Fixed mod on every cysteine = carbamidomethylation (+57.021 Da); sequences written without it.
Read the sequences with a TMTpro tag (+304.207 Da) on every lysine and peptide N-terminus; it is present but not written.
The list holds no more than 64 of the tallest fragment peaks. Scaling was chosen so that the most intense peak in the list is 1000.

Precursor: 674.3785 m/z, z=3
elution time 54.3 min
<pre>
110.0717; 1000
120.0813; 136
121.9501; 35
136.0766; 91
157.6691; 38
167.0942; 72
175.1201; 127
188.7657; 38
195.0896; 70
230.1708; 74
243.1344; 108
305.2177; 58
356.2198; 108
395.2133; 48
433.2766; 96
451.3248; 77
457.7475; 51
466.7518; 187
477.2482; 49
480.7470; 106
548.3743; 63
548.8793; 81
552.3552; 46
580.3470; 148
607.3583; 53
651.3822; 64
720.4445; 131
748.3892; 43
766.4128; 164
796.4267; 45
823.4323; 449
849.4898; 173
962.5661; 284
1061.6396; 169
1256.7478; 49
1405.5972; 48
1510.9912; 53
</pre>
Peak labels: 175.1201 y1 +R | 607.3583 y5 | 720.4445 y6 +L | 849.4898 y7 +E | 962.5661 y8 +L | 1061.6396 y9 +V | 433.2766 b2 +GA | 580.3470 b3 +F | 651.3822 b4 +A | 766.4128 b5 +D | 823.4323 b6 +G | 480.7470 b7(2+) +H | 477.2482 y4-NH3 | 748.3892 b5-H2O | 552.3552 a3 | 167.0942 GH-CO internal | 195.0896 GH internal | 243.1344 LE internal | 356.2198 LEL internal | 110.0717 imm H | 120.0813 imm F | 136.0766 imm Y | 305.2177 tag ion
Peptide call: GAFADGHVLELLVGYR (99%)
Modified residues: only the fixed ones; Elemental formula: C87[13C]7H146N22[15N]2O25; Explained intensity: 81%; Backbone bonds with an ion: 11 of 15; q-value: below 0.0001; Source protein: Nischarin (Nisch, Q80TM9); Organism: Mus musculus; Observed mass: 2020.114 Da; Stretches of unproven order: G1-A2, L12-Y15

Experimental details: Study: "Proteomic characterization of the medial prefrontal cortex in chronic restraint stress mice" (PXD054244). Sample: Mus musculus. Conditions of this sample: material: medial prefrontal cortex. Proteins were cut into peptides with trypsin. The mass spectrometer was Orbitrap Fusion Lumos.